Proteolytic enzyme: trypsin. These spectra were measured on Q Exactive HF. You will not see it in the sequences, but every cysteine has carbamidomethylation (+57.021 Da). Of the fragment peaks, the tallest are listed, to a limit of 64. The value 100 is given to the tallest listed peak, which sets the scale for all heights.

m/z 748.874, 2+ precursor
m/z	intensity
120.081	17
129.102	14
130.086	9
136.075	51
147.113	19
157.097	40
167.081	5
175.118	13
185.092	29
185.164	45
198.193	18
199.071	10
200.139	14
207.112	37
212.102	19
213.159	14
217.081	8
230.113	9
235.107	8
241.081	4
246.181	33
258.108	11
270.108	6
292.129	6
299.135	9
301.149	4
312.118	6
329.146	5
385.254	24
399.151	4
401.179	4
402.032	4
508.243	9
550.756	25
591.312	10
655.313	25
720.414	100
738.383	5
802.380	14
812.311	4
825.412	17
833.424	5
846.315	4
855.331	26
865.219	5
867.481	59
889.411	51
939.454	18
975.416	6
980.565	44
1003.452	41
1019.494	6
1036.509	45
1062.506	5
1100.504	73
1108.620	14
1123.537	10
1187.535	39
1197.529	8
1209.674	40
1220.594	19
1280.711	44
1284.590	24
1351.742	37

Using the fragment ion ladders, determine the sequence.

Precursor: m/z 748.874; charge: 2+; neutral mass: 1495.733 Da.

y ions: C-terminus first, starting mass water plus a proton (19.018):
y1 147.113: +128.095 = K
y2 246.181: +99.068 = V
y4 508.243: +262.062 = tentatively D + M(+15.99), or M + M, order unknown
y5 655.313: +147.070 = F
y6 802.380: +147.067 = F
y7 889.411: +87.031 = S
y8 1003.452: +114.041 = N
y9 1100.504: +97.052 = P
y10 1187.535: +87.031 = S
y11 1284.590: +97.055 = P
Last y ion to whole peptide (MH+): 212.15 = tentatively L/I + V, order unknown

Combined: [gap 212.15]PSPNSFF[gap 262.062]VK. These steps give only the mass of each gap.

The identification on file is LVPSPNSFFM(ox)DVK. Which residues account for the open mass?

212.15 Da is LV, whose residues add up to 212.152.
262.062 Da is M(ox)D, whose residues add up to 262.062.
Its calculated mass is 1495.738 Da, and the precursor gives 1495.733.

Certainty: 0.99
Marked peaks: {"147.113": "y1", "246.181": "y2", "508.243": "y4", "655.313": "y5", "802.380": "y6", "889.411": "y7", "1003.452": "y8", "1100.504": "y9", "550.756": "y9++", "1187.535": "y10", "1284.590": "y11", "213.159": "b2", "129.102": "y1-H2O", "130.086": "y1-NH3", "738.383": "y6-CH4SO", "939.454": "y8-CH4SO", "1036.509": "y9-CH4SO", "1123.537": "y10-CH4SO", "1220.594": "y11-CH4SO", "591.312": "b6-NH3", "825.412": "b8-NH3", "185.164": "a2", "299.135": "internal SPN", "120.081": "imm(F)"}
Likely co-fragmented peptide: AYQEASEIAATQLFPTHPIR, charge 3, m/z 748.39; its peaks: y1 175.118, b2 235.107, y3 385.254, y6 720.414, y7 867.481, y8 980.565, y9 1108.620, y10 1209.674, y11 1280.711, y12 1351.742